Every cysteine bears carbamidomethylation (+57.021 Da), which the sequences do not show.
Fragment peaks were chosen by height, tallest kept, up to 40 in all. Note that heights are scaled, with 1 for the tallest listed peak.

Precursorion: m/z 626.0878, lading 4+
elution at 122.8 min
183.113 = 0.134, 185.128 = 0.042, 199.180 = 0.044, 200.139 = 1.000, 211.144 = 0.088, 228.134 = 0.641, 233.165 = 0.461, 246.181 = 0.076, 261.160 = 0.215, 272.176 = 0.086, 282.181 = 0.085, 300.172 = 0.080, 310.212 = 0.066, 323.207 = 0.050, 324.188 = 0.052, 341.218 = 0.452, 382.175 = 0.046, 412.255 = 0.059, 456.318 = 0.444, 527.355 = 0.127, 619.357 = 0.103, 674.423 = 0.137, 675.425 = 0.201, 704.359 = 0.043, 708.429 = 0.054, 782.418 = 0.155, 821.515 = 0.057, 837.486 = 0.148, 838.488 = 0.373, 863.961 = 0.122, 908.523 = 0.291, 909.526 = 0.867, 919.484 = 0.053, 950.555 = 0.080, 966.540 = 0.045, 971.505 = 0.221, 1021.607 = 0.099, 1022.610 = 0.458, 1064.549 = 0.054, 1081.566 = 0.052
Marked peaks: y5 at 619.357 | y6 at 782.418 | y8 at 966.540 | y9 at 1081.566 | y15^2 at 863.961 | y17^2 at 971.505 | y18^2 at 1064.549 | b2 at 261.160 | y16-NH3^2 at 919.484 | a2 at 233.165
First choice: FIIWSQGAFEKLDAIYGTWKK - 90%
Molecular formula: C122H177N27O30; Theoretical neutral mass: 2500.3155 Da; Error: +2.6 ppm; Backbone bonds with an ion: 8 of 20; Organism: Nematostella vectensis; Neutral mass: 2500.322 Da; Residues the ladder does not order: F1-I2, S5-Q6, G7-L12, A14-I15, G17-K21

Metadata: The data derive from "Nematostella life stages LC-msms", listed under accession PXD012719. This sample is of Nematostella vectensis origin. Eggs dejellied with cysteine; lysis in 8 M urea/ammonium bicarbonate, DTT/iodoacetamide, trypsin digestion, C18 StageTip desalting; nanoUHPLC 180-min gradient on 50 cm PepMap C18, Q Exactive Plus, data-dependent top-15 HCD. Digested with trypsin. For these spectra the fragmentation method was HCD.